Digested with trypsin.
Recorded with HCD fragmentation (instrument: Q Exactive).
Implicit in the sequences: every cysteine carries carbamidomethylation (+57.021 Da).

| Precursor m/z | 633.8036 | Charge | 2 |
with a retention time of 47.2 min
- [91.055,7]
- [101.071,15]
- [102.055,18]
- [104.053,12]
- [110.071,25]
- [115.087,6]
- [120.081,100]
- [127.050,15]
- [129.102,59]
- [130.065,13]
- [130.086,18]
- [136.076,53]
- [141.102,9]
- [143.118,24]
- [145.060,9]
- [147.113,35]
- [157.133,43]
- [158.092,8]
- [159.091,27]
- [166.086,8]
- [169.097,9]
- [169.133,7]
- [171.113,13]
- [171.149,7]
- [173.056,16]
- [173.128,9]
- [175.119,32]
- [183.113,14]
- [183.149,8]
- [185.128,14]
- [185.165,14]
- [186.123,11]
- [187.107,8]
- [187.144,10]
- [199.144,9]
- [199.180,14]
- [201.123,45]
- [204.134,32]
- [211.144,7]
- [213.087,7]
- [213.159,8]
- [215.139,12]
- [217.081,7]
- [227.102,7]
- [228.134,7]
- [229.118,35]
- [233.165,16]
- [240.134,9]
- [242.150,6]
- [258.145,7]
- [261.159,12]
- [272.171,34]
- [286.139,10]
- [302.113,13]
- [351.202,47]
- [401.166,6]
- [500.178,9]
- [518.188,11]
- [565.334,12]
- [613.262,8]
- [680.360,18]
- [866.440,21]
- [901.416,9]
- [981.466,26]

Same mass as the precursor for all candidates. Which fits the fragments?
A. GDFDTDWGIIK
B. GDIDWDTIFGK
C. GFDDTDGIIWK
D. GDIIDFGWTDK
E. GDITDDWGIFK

Candidate B.

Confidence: very high
Annotation: 120.081 imm F, 129.102 y1-H2O, 130.086 y1-NH3, 145.060 a2, 147.113 y1, 159.091 imm W, 173.056 b2, 186.123 y2-H2O, 187.107 y2-NH3, 204.134 y2, 258.145 a3, 286.139 b3, 351.202 y3, 401.166 b4, 518.188 int DWDT, 565.334 y5, 680.360 y6, 866.440 y7, 981.466 y8